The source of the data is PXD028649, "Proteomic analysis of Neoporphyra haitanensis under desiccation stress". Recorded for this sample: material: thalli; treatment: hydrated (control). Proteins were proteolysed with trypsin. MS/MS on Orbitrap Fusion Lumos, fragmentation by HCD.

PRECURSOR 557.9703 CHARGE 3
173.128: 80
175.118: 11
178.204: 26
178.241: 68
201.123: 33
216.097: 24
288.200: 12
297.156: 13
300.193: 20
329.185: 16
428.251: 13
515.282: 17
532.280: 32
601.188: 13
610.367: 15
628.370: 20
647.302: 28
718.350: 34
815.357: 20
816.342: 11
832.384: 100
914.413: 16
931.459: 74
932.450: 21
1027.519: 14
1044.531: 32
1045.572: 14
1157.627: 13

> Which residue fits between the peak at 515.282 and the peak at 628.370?
Spacing 113.088 -> leucine or isoleucine (L/I), residue mass 113.084.

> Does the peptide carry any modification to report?
No modifications to list.

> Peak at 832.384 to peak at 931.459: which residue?
Observed difference: 99.075. Matching residue: valine (V). Residue mass: 99.068.

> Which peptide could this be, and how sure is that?
#1 SLVSQIIVNADDELR, 99%

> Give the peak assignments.
| m/z | ion |
|---|---|
| 175.12 | y1 |
| 288.20 | y2 |
| 532.28 | y4 |
| 647.30 | y5 |
| 718.35 | y6 |
| 832.38 | y7 |
| 931.46 | y8 |
| 1044.53 | y9 |
| 1157.63 | y10 |
| 201.12 | b2 |
| 300.19 | b3 |
| 515.28 | b5 |
| 628.37 | b6 |
| 815.36 | y7-NH3 |
| 914.41 | y8-NH3 |
| 1027.52 | y9-NH3 |
| 610.37 | b6-H2O |
| 173.13 | a2 |
| 216.10 | int(SQ) |
| 329.19 | int(SQI) |
| 428.25 | int(LVSQ) |

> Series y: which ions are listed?
y1, y2, y4, y5, y6, y7, y8, y9 and y10.

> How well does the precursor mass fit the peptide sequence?
The calculated m/z comes out at 557.9686, for an error of +3.1 ppm.